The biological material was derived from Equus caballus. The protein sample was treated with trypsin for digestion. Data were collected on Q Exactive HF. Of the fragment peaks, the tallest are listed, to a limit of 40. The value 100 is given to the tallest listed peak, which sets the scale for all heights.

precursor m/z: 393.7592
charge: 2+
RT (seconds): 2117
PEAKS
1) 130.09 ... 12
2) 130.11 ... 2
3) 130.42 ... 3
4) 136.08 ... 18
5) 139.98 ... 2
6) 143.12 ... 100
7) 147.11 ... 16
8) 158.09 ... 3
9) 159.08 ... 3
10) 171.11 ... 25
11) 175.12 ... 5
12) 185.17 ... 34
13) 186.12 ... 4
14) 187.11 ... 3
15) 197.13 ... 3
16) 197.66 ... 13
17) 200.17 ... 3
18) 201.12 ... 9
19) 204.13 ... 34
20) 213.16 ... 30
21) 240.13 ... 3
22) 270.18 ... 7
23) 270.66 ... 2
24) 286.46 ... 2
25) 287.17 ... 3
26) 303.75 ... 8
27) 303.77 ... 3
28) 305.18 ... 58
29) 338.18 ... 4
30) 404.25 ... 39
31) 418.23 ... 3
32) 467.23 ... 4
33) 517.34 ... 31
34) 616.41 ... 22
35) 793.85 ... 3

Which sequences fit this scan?
GLVLKEK, 0.85

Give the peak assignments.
{"130.09": "y(1)-NH3", "143.12": "a(2)", "147.11": "y(1)", "171.11": "b(2)", "185.17": "internal LV-CO", "213.16": "internal LV", "270.18": "b(3)", "404.25": "y(3)", "517.34": "y(4)", "616.41": "y(5)"}